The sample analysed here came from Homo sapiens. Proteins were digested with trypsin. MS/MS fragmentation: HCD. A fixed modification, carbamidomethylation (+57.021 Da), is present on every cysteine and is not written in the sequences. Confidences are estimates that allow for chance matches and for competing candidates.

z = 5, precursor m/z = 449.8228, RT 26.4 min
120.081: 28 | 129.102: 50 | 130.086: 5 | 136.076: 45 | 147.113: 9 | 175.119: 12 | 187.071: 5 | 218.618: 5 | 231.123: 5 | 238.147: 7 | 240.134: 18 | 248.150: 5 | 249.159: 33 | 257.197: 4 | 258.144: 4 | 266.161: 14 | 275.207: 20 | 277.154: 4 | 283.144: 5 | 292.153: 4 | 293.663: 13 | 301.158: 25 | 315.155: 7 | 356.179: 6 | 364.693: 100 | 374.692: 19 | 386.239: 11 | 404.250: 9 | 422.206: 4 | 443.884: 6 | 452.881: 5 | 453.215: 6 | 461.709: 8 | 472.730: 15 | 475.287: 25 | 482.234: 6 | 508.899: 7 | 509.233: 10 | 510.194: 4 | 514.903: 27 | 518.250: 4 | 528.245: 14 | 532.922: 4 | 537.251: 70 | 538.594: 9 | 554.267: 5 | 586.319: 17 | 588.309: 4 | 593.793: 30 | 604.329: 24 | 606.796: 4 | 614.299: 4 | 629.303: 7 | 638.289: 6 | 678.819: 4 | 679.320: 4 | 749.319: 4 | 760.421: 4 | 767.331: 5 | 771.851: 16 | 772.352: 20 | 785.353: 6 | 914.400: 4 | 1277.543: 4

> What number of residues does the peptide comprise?
Residue count: 19.

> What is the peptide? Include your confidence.
HKSEFFEKHGEEGVEAEKK - secure, 99%

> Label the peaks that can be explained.
y1-H2O	129.102
F immonium	120.081
b13 3+	514.903
y4	475.287
y5	604.329
y2	275.207
b13 2+ isotope	772.352
y5-H2O	586.319
b13 2+	771.851
b2	266.161
y5-H2O 2+	293.663
y3-H2O	386.239
y3	404.250
y1	147.113
y4 2+	238.147
b5 2+	315.155
b5	629.303
b7 2+	453.215
b4	482.234
y1-NH3	130.086
b2-H2O	248.150
b11 3+	452.881
y2-H2O	257.197
b11 2+ isotope	679.320
y7	760.421
b10 2+	614.299
y11 2+	606.796
b11 2+	678.819